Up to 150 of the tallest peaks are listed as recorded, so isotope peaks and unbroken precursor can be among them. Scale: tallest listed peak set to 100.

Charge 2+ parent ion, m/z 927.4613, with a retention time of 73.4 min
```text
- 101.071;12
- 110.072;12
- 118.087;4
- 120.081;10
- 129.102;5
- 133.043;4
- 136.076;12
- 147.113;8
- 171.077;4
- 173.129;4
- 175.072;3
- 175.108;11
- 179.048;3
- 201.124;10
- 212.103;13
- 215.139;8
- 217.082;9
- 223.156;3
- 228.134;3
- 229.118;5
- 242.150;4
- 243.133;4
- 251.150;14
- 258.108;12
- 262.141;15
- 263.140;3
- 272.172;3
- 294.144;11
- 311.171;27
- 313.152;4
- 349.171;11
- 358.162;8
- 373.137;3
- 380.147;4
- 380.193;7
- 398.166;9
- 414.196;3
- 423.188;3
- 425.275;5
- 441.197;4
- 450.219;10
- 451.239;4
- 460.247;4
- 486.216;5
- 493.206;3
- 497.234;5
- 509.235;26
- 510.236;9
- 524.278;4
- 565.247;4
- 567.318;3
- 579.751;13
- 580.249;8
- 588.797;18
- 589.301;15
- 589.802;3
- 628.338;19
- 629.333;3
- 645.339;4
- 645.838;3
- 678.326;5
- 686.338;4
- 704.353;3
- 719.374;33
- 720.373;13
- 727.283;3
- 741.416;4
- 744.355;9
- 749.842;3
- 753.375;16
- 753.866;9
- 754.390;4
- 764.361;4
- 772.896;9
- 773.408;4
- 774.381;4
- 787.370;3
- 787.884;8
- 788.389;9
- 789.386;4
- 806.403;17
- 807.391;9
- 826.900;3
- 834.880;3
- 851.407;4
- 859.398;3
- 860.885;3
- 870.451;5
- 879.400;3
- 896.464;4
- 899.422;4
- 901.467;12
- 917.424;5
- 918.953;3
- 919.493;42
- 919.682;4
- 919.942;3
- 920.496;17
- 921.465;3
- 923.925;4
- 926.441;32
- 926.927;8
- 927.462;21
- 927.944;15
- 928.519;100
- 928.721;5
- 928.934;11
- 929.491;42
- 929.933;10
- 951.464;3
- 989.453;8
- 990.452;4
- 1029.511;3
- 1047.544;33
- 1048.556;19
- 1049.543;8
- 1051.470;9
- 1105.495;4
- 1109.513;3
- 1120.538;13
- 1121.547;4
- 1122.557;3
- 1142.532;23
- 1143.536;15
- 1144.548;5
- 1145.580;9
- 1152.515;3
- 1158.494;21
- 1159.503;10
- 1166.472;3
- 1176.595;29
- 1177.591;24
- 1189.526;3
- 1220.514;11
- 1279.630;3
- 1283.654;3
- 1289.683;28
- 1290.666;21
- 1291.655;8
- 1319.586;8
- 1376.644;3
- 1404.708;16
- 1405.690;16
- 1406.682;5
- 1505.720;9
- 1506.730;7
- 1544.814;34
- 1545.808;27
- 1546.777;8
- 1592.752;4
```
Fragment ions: 101.07 = imm(Q) | 110.07 = imm(H) | 118.09 = y1 | 173.13 = internal-LS-28 | 175.07 = internal-SS | 175.11 = y2 | 201.12 = internal-LS | 215.14 = internal-LE-28 | 217.08 = internal-DT | 223.16 = a2 | 229.12 = internal-LD | 242.15 = internal-LQ | 243.13 = internal-LE | 251.15 = b2 | 258.11 = internal-QE | 262.14 = y3 | 349.17 = y4 | 358.16 = internal-ELD | 380.19 = b3 | 450.22 = y5 | 451.24 = b8-18^2 | 460.25 = b8^2 | 486.22 = internal-QELD | 509.24 = b4 | 510.24 = b4 13C | 524.28 = b9^2 | 565.25 = y6 | 588.80 = b10^2 | 589.30 = b10^2 13C | 589.80 = b10^2 13C2 | 645.34 = b11^2 | 645.84 = b11^2 13C | 678.33 = y7 | 719.37 = b6 | 720.37 = b6 13C | 753.38 = b13^2 | 787.88 = b14-18^2 | 788.39 = b7-18 | 789.39 = b7-18 13C | 806.40 = b7 | 901.47 = b8-18 | 917.42 = y9-18 | 918.95 = prec-17^2 | 919.49 = b8 | 920.50 = b8 13C | 927.46 = prec^2 | 1047.54 = b9 | 1048.56 = b9 13C | 1176.60 = b10 | 1177.59 = b10 13C | 1289.68 = b11 | 1404.71 = b12
Peptide: HLEEPLSLQELDTSSGV
Estimated probability: 0.99
Mods: none; Elemental formula: C79H128N20O31; Bond coverage: 14 of 16; From protein: Coronin-1A (CORO1A, P31146); Precursor neutral mass: 1852.908 Da; Cleavage: one end was not made by the enzyme

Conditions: Species sampled: Homo sapiens. Digest: trypsin. The peptide ions were fragmented by HCD; the mass spectrometer was Q Exactive.